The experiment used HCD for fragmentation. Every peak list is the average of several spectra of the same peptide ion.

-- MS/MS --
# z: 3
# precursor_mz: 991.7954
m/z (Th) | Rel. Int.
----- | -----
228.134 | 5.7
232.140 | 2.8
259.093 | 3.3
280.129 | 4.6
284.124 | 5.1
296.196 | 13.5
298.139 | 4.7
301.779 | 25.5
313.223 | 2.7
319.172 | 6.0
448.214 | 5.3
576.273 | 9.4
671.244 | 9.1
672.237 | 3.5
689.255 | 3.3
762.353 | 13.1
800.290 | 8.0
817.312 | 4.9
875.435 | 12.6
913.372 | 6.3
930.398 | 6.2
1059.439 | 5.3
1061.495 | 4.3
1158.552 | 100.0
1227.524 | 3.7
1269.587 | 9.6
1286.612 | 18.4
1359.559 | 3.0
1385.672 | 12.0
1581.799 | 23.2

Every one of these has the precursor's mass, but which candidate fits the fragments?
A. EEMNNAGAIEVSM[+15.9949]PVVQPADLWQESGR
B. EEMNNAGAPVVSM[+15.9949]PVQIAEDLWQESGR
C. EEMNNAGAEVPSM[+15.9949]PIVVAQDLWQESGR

A. Matching b and y ions: 15 for A, 9 for B and 9 for C.

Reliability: 0.99
Identified fragments:
* 228.134 = internal-VQ
* 232.140 = y2
* 259.093 = b2
* 280.129 = y5-NH3++
* 284.124 = internal-PAD
* 296.196 = internal-PVV
* 319.172 = y3
* 448.214 = y4
* 576.273 = y5
* 671.244 = b6-H2O
* 672.237 = b6-H2O M+1
* 689.255 = b6
* 762.353 = y6
* 800.290 = b8-NH3
* 817.312 = b8
* 875.435 = y7
* 913.372 = b9-NH3
* 930.398 = b9
* 1059.439 = b10
* 1061.495 = y9
* 1227.524 = b12-H2O
* 1269.587 = y11-NH3
* 1286.612 = y11
* 1385.672 = y12
* 1581.799 = y14